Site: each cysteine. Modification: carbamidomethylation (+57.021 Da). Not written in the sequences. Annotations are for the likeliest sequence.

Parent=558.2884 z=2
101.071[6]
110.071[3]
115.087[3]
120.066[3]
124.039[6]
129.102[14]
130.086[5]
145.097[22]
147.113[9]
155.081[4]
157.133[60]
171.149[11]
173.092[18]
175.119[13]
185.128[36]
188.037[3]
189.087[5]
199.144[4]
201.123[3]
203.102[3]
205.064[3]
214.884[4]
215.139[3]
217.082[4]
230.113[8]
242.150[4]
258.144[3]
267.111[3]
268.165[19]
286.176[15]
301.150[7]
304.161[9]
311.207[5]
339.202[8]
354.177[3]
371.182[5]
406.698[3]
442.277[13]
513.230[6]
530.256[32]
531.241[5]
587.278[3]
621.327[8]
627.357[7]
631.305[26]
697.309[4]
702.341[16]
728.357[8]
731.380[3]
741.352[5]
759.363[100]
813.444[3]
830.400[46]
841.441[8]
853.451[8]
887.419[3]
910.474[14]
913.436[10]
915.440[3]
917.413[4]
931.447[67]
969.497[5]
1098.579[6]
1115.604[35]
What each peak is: {"y1": 175.119, "y2": 304.161, "y4": 530.256, "y5": 631.305, "y6": 702.341, "y7": 759.363, "y8": 830.400, "y9": 931.447, "b2": 185.128, "b3": 286.176, "y4-NH3": 513.230, "y7-H2O": 741.352, "y7-H2O^2": 371.182, "y8-H2O^2": 406.698, "y9-H2O": 913.436, "b3-H2O": 268.165, "b4-H2O": 339.202, "a2": 157.133, "TA-CO internal": 145.097, "TA-H2O internal": 155.081, "TA internal": 173.092, "IT internal": 215.139, "TAG internal": 230.113, "TAGA internal": 301.150}
Candidate: AITAGATPEER (0.99)
PTMs: none
Formula: C46H78N14O18
Monoisotopic mass: 1114.5619 Da
Error: +0.4 ppm
Share of listed intensity explained: 68%
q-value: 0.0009
From protein: Oxysterol-binding protein-related protein 10 (OSBPL10, Q9BXB5)
Taxon: Homo sapiens
Observed mass: 1114.562 Da
Specificity: one end was not made by the enzyme
Order not fixed by the main ion series: A1-I2, P8-E9

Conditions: Organism: Homo sapiens. Sample conditions: strain: U2OS; material: cell lysate pull-down (bound fraction); extract: nanotrap immunoprecipitation. Digestion: trypsin. Instrument | Q Exactive HF. Where isotope peaks gave a fragment's charge, it was converted to its singly charged m/z.